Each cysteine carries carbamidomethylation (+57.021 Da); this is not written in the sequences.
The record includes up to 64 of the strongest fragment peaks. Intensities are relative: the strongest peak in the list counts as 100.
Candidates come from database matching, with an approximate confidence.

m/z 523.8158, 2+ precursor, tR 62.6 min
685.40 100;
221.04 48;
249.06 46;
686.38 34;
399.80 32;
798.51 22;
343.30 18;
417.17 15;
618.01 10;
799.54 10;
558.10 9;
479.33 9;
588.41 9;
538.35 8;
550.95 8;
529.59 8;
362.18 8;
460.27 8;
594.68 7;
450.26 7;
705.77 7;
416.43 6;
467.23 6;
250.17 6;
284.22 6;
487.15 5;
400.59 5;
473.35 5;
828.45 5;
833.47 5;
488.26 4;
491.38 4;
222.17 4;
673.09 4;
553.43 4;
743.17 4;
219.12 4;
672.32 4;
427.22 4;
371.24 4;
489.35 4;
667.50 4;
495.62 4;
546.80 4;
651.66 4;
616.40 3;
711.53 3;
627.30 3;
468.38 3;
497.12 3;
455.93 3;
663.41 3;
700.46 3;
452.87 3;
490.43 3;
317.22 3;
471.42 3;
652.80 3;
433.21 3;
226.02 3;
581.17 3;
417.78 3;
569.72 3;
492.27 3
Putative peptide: TFLPKLKAE
Certainty: 99%
Modified residues: none
Formula: C50H83N11O13
Error: -0.1 ppm
Explained intensity: 59%
Bonds covered: 6 of 8
Source protein: Calnexin homolog (cal1, P36581)
Organism: Schizosaccharomyces pombe
Observed mass: 1045.617 Da
Stretches of unproven order: T1-F2, A8-E9
Matched peaks:
685.40 100 y_6;
221.04 48 a_2;
249.06 46 b_2;
686.38 34 y_6 M+1;
399.80 32 y_7(2+);
798.51 22 y_7;
343.30 18 y_6(2+);
417.17 15 ?;
618.01 10 ?;
799.54 10 y_7 M+1;
558.10 9 ?;
479.33 9 ?;
588.41 9 y_5;
538.35 8 ?;
550.95 8 ?;
529.59 8 ?;
362.18 8 b_3;
460.27 8 y_4;
594.68 7 ?;
450.26 7 ?;
705.77 7 ?;
416.43 6 ?;
467.23 6 ?;
250.17 6 ?;
284.22 6 ?;
487.15 5 ?;
400.59 5 ?;
473.35 5 ?;
828.45 5 b_7;
833.47 5 ?;
488.26 4 ?;
491.38 4 ?;
222.17 4 ?;
673.09 4 ?;
553.43 4 ?;
743.17 4 ?;
219.12 4 y_2;
672.32 4 ?;
427.22 4 ?;
371.24 4 ?;
489.35 4 ?;
667.50 4 y_6-18;
495.62 4 ?;
546.80 4 ?;
651.66 4 ?;
616.40 3 ?;
711.53 3 ?;
627.30 3 ?;
468.38 3 ?;
497.12 3 ?;
455.93 3 ?;
663.41 3 ?;
700.46 3 b_6;
452.87 3 ?;
490.43 3 ?;
317.22 3 ?;
471.42 3 ?;
652.80 3 ?;
433.21 3 ?;
226.02 3 ?;
581.17 3 ?;
417.78 3 ?;
569.72 3 ?;
492.27 3 ?

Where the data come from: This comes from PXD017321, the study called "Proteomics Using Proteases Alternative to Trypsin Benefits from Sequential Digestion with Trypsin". The sample material stems from Schizosaccharomyces pombe OY26. Recorded for this sample: strain: oy26; material: whole cell lysate; extract: in-gel digest with GluC. The digest was prepared with Glu-C. The mass spectrometer used was LTQ Orbitrap Elite, with CID as the fragmentation method. Fragment m/z values are accurate only to about 0.5.